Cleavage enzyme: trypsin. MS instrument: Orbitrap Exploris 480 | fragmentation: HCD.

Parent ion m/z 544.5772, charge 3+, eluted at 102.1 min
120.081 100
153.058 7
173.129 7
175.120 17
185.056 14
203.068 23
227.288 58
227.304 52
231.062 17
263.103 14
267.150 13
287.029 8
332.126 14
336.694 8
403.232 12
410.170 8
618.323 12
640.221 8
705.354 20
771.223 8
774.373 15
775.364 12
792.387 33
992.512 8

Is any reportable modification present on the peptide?
No, none.

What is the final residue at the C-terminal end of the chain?
R (arginine).

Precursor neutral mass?
A neutral mass of 1630.710 Da follows from (m/z − 1.00728) × 3.

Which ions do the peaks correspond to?
175.120,y1+ +R
403.232,y3+ +ID
618.323,y5+ +NT
705.354,y6+ +S
792.387,y7+ +S
992.512,y9+ +SL
231.062,b2+ +DD
640.221,b5+ +FFD
774.373,y7-H2O+
775.364,y7-NH3+
203.068,a2+
263.103,internal DF
410.170,internal DFF
120.081,imm. F

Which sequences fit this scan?
DDFFDSLSSNTIDR
Conf.: high

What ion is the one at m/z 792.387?
m/z 792.387 is assigned as y7+, that is, the last 7 residues (SSNTIDR), charge 1+.